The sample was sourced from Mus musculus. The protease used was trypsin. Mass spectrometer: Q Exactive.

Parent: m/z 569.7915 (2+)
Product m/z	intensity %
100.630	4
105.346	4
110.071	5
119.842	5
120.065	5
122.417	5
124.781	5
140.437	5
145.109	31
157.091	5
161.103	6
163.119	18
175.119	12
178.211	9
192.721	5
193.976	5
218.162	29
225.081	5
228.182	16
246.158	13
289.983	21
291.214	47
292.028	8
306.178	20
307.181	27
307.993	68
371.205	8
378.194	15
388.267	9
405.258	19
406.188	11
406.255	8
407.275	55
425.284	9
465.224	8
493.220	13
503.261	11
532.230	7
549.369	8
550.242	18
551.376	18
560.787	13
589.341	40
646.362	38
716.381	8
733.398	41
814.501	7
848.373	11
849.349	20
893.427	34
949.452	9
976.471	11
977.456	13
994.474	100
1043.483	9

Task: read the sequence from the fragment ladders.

The precursor ion at m/z 569.7915 carries charge 2+, so its neutral mass is 1137.568 Da.

The y-ion series, read from the C-terminus, with a start of 19.018 (water plus a proton):
y1 291.214: +272.196 = K(+144.10)
y2 405.258: +114.044 = N
y4 589.341: +184.083 = a gap consistent with P + S
y5 646.362: +57.021 = G
y6 733.398: +87.036 = S
y7 893.427: +160.029 = C(+57.02)
Subtracting the last y ion from MH+: 245.15 = T with the terminal +144.10

The b series is read from the N-terminus and starts from a proton (1.007):
b1 246.158: +245.151 = T with the terminal +144.10
b2 406.188: +160.030 = C(+57.02)
b3 493.220: +87.032 = S
b4 550.242: +57.022 = G
b 848.373: +298.131 = unidentified residues
MH+ minus water minus the last b ion: 272.19 = K(+144.10)

These singly charged ions give only part of the sequence: [iTRAQ4plex]-TC[Carbamidomethyl]SG{184.083}NK[iTRAQ4plex].

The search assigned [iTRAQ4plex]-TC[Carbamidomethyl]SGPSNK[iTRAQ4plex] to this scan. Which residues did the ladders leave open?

184.083 Da is PS, whose residues add up to 184.085.
Total: 1137.569 Da calculated, 1137.568 Da from the precursor.

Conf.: 99%
Annotated peaks: 291.214 y1, 405.258 y2, 589.341 y4, 646.362 y5, 733.398 y6, 893.427 y7, 246.158 b1, 406.188 b2, 493.220 b3, 550.242 b4, 848.373 b7, 532.230 b4-H2O, 218.162 a1, 378.194 a2, 465.224 a3, 560.787 precursor-H2O^2+, 145.109 cleaved tag